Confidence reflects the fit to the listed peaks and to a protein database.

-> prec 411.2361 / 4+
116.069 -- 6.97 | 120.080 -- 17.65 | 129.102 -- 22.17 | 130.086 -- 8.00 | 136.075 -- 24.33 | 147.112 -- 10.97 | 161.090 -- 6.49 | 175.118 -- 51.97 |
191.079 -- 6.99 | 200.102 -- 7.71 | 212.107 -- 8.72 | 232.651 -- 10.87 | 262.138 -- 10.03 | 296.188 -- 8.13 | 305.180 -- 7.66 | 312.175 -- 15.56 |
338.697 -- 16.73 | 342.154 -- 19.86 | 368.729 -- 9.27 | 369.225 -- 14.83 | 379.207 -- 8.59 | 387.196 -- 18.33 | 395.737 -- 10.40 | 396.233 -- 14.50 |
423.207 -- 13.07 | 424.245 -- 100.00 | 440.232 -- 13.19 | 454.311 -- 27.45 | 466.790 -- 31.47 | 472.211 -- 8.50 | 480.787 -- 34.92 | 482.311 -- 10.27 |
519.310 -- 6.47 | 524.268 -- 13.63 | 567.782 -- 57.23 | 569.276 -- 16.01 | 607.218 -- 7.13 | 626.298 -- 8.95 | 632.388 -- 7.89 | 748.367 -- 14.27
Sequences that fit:
#1 RIIAH[+57.0215]AQLLEQHR	0.55
#2 [+57.0215]-RIIAHAQLLEQHR	0.10
Too few site-determining ions to place the modification firmly.
Annotation, assuming the first: b7++ 424.25, y1 175.12, b8++ 480.79, b4 454.31, y4 569.28, y2 312.18, y3 440.23, y3-NH3 423.21, y3-NH3++ 212.11, internal-IAH[+57.0215] 379.21

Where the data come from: Taxon: Homo sapiens. The study asks how CAD (trifunctional carbamoyl-phosphate synthase, aspartate transcarbamoylase, dihydroorotase) promotes cancer cell proliferation. FLAG-tagged CAD was affinity-purified from stably expressing HepG2 cells, and co-purifying proteins were identified by tandem mass spectrometry. The sample: strain: HepG2; material: cell lysate; genotype: stable expression of FLAG-tagged CAD; treatment: pull-down with bait FLAG-CAD; extract: anti-FLAG M2 affinity purification, on-bead tryptic digest. The enzyme used for digestion was trypsin. Note that the data were acquired on Q Exactive with HCD fragmentation.